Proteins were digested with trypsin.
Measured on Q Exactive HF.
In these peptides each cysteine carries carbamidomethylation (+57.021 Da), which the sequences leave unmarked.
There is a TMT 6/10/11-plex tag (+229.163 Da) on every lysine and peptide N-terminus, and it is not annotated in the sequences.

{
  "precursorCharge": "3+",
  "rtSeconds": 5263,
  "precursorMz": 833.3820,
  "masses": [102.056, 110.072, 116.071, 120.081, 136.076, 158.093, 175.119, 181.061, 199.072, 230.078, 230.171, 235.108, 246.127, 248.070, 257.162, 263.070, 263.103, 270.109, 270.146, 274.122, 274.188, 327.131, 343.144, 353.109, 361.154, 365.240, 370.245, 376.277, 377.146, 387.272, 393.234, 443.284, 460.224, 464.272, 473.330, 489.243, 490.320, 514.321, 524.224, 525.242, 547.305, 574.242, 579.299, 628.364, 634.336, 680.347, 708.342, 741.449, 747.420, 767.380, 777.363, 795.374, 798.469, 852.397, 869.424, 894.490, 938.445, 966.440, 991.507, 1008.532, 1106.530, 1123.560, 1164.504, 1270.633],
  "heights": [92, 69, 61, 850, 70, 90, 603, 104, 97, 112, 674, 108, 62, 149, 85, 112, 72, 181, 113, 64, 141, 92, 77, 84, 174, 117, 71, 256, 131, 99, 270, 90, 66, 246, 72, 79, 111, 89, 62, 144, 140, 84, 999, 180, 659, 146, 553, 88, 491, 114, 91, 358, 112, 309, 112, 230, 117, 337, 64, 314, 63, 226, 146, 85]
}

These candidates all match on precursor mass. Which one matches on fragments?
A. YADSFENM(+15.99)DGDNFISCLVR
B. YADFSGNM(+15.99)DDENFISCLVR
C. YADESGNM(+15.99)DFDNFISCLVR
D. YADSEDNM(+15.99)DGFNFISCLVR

Select C (YADESGNM(+15.99)DFDNFISCLVR).

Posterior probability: 0.99
Fragment ions: 102.056: E immonium, 120.081: F immonium, 136.076: Y immonium, 158.093: y1-NH3, 175.119: y1, 230.078: internal-DN, 230.171: intact tag, 235.108: internal-DF-CO, 246.127: internal-CL-CO, 248.070: internal-SC, 257.162: y2-NH3, 263.070: internal-M(+15.99)D, 263.103: internal-DF, 274.122: internal-CL, 274.188: y2, 343.144: internal-ISC-H2O, 361.154: internal-ISC, 365.240: a1, 370.245: y3-NH3, 377.146: internal-FDN, 387.272: y3, 393.234: b1, 460.224: internal-SCLV, 464.272: b2, 547.305: y4, 579.299: b3, 634.336: y5, 680.347: a4, 708.342: b4, 747.420: y6, 767.380: a5, 777.363: b5-H2O, 795.374: b5, 852.397: b6, 894.490: y7, 938.445: a7, 966.440: b7, 991.507: y8-NH3, 1008.532: y8, 1106.530: y9-NH3, 1123.560: y9, 1164.504: b9-CH4SO, 1270.633: y10